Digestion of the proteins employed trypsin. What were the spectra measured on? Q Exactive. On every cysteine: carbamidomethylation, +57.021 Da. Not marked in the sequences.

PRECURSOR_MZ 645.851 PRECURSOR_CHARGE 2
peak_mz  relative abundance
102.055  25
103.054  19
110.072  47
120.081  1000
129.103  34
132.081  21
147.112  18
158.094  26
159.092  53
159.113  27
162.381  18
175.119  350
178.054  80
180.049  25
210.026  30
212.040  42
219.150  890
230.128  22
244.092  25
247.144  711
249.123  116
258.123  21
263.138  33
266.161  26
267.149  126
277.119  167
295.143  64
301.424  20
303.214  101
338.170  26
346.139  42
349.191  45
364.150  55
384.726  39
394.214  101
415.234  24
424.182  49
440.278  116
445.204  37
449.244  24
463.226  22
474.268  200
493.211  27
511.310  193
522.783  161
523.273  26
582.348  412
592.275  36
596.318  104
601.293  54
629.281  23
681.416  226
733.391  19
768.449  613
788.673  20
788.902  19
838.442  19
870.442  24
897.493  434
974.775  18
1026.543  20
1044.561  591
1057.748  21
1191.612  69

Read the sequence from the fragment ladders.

Neutral mass 1289.687 Da (precursor m/z 645.851, 2+).

y ions in order from the C-terminus, measured from water plus a proton (19.018):
y1 175.119: +156.101 = R
y2 303.214: +128.095 = K
y3 440.278: +137.064 = H
y4 511.310: +71.032 = A
y5 582.348: +71.038 = A
y6 681.416: +99.068 = V
y7 768.449: +87.033 = S
y8 897.493: +129.044 = E
y9 1044.561: +147.068 = F
Taking the last y ion from MH+ leaves 246.13 = tentatively F + V, order unknown

b ladder, read from the N-terminal end, beginning with a proton (1.007):
b2 247.144: +246.137 = tentatively F + V, order unknown
b3 394.214: +147.070 = F

Putting the steps together: {246.137}FESVAAHKR. This is not a full sequence.

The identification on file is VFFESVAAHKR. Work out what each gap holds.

246.137 = VF (calculated 246.137)
Peptide mass: 1289.688 Da (calculated).

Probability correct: 99%
Labelled peaks:
102.055,immonium E
110.072,immonium H
120.081,immonium F
158.094,y1-NH3
175.119,y1
219.150,a2
247.144,b2
249.123,internal FE-CO
266.161,internal HK
267.149,internal FF-CO
277.119,internal FE
295.143,internal FF
303.214,y2
346.139,internal FES-H2O
364.150,internal FES
384.726,y7 2+
394.214,b3
440.278,y3
449.244,y8 2+
511.310,y4
522.783,y9 2+
582.348,y5
592.275,b5-H2O
596.318,y10 2+
681.416,y6
768.449,y7
897.493,y8
1026.543,y9-H2O
1044.561,y9